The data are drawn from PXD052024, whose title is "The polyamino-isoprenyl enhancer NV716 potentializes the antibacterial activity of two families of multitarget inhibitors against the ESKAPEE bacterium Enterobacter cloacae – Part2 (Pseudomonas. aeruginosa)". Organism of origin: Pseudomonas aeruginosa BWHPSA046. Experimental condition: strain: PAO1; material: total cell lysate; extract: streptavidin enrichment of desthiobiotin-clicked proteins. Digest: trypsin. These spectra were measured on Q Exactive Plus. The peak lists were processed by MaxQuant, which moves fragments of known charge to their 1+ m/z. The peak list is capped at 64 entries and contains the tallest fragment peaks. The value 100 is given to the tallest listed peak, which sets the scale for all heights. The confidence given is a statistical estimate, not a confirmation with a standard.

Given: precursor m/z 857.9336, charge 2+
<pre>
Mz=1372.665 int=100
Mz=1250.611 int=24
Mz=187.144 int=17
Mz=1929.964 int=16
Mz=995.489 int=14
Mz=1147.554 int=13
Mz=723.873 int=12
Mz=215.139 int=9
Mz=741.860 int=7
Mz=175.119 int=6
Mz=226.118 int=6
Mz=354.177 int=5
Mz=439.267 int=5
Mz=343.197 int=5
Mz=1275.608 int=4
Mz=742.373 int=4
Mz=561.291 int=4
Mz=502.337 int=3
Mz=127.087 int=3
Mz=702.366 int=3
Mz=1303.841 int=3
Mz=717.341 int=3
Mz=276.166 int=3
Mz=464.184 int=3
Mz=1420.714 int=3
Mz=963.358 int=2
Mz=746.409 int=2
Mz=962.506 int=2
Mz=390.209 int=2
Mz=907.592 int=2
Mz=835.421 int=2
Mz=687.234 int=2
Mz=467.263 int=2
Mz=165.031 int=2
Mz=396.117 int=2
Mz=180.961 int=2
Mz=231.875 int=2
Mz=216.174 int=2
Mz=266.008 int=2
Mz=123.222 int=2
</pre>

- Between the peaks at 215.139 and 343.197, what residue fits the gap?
  For a gap of 128.058, the match is glutamine (Q), with residue mass 128.059.

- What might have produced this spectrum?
  1. TIQPQGENTEDILTR	near certain, 99%

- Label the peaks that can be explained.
  175.119: y(1); 276.166: y(2); 502.337: y(4); 746.409: y(6); 1147.554: y(10); 1275.608: y(11); 1372.665: y(12); 215.139: b(2); 343.197: b(3); 741.860: y(13)-H2O(2+); 187.144: a(2); 226.118: int. QP; 354.177: int. QPQ; 467.263: int. IQPQ

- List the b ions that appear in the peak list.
  b2 and b3.

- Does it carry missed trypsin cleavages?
  No, none.